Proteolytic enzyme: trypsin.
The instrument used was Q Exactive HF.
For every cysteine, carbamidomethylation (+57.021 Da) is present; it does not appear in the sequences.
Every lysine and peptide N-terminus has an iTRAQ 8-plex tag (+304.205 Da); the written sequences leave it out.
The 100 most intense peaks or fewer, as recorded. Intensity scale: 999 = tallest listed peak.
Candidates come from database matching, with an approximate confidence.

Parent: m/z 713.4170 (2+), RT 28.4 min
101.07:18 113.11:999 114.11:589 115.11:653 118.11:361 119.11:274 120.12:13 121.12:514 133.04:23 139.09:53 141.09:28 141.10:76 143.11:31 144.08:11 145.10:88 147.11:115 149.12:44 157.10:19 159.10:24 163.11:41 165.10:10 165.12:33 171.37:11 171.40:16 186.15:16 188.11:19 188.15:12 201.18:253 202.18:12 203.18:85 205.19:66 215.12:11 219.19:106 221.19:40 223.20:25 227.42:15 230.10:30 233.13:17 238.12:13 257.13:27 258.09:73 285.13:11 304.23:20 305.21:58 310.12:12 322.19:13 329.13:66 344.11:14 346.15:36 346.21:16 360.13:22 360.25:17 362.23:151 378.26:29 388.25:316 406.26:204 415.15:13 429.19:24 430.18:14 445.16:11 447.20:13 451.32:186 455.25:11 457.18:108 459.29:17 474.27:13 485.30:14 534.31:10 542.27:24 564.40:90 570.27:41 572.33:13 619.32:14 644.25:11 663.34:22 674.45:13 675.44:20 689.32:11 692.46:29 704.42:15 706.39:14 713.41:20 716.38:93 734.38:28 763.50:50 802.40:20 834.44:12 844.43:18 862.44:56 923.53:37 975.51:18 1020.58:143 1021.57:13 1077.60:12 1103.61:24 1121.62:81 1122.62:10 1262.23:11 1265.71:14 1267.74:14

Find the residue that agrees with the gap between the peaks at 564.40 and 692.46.
The gap amounts to 128.06; the matching residue is glutamine (Q) at residue mass 128.06.

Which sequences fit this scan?
TPCAQLK, 99%

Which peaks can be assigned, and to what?
113.11 (reporter) | 115.11 (reporter) | 114.11 (reporter) | 121.12 (reporter) | 118.11 (reporter) | 119.11 (reporter) | 406.26 (b1+) | 451.32 (y1+) | 1020.58 (y6+) | 457.18 (PCAQ internal) | 716.38 (b4-H2O+) | 564.40 (y2+) | 329.13 (PCA internal) | 305.21 (whole tag) | 862.44 (b5+) | 763.50 (y4+) | 570.27 (PCAQL internal) | 923.53 (y5+) | 692.46 (y3+) | 378.26 (a1+) | 734.38 (b4+) | 133.04 (imm(C(cam))) | 663.34 (b3+) | 360.13 (CAQ internal) | 713.41 (precursor++) | 675.44 (y3-NH3+) | 101.07 (imm(Q)) | 844.43 (b5-H2O+) | 975.51 (b6+) | 704.42 (precursor-H2O++) | 485.30 (b2-H2O+) | 674.45 (y3-H2O+) | 1021.57 (y6+ 13C) | 120.12 (reporter) | 834.44 (a5+)

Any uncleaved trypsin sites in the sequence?
None present.